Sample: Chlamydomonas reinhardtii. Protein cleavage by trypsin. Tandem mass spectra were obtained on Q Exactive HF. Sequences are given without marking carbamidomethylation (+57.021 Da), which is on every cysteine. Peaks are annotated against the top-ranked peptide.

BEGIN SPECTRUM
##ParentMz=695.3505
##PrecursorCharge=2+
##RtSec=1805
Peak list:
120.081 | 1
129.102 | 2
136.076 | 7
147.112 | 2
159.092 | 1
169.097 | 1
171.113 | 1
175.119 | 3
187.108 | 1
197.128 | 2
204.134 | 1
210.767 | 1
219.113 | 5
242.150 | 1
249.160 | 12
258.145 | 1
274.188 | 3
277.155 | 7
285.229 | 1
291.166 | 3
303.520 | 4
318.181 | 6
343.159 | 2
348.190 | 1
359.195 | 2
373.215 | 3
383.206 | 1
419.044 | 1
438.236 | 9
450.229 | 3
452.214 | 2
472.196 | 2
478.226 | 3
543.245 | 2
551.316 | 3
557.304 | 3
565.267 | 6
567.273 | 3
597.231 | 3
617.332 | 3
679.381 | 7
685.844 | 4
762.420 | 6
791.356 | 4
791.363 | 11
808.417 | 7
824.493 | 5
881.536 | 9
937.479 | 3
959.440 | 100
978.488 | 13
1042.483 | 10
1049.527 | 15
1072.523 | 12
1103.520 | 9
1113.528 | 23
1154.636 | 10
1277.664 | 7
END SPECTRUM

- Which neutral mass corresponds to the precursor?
  1388.686 Da, i.e. (m/z − 1.00728) × 2.

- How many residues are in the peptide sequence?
  13 amino acid residues.

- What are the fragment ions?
  120.081 immonium F | 175.119 y1 | 219.113 b2 | 318.181 b3 | 450.229 y4 | 565.267 y5 | 791.356 y7 | 959.440 y9 | 1072.523 y10

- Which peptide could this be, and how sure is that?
    FAVLPAPEDSSTR	very likely

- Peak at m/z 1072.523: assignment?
  Ion: y10. m/z: 1072.523. Corresponds to the last 10 residues (LPAPEDSSTR), charge 1+.

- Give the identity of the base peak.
  The identity of the m/z 959.440 peak is y9: the last 9 residues (PAPEDSSTR), charge 1+.

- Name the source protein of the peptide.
  protein disulfide-isomerase (CHLRE_07g326600v5, A0A2K3DJK2), residues 611 to 623.

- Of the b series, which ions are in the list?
  b2 and b3.